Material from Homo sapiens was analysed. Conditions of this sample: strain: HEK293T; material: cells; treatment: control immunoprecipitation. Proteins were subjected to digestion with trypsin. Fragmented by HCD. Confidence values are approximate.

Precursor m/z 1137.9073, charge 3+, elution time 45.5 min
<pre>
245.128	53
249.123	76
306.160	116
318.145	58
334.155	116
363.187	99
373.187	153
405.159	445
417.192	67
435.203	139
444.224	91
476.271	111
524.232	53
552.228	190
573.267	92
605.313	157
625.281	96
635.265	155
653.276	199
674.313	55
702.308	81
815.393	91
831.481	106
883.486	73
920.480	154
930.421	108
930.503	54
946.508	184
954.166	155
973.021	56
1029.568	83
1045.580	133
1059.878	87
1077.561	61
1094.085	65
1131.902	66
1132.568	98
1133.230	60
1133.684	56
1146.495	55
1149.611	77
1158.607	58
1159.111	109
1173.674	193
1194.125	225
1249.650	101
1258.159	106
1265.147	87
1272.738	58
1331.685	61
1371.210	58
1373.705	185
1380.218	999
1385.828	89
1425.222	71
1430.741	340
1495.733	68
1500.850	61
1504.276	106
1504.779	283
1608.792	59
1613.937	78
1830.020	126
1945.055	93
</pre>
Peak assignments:
  363.187 y3 +SEK
  476.271 y4 +L
  605.313 y5 +E
  831.481 y7 +LI
  946.508 y8 +D
  1045.580 y9 +V
  1173.674 y10 +K
  1272.738 y11 +V
  1385.828 y12 +L
  1500.850 y13 +D
  1613.937 y14 +L
  1830.020 y16 +TD
  1945.055 y17 +D
  973.021 y17(2+)
  1029.568 y18(2+) +I
  1094.085 y19(2+) +E
  1158.607 y20(2+) +E
  1194.125 y21(2+) +A
  1258.159 y22(2+) +Q
  1331.685 y23(2+) +F
  1380.218 y24(2+) +P
  1430.741 y25(2+) +T
  1504.276 y26(2+) +F
  405.159 b3 +SMW
  552.228 b4 +F
  653.276 b5 +T
  1149.611 y20-H2O(2+)
  1249.650 y22-NH3(2+)
  1371.210 y24-H2O(2+)
  635.265 b5-H2O
  524.232 a4
  625.281 a5
  1131.902 prec-H2O(3+)
  245.128 int PF
  249.123 int FT
  306.160 int WF-CO
  334.155 int WF
  373.187 int PFQ
  417.192 int WFT-H2O
  435.203 int WFT
  444.224 int PFQA
  573.267 int PFQAE
  702.308 int PFQAEE
  1159.111 y20(2+) M+1
  1504.779 y26(2+) M+1
Interpretation: SMWFTPFQAEEIDTDLDLVKVDLIELSEK
Reliability: near certain
Runners-up: none
Mass error: +4.6 ppm | Bonds covered: 22 of 28 | Measured neutral mass: 3410.700 Da | Stretches of unproven order: S1-W3, T14-D15, S27-K29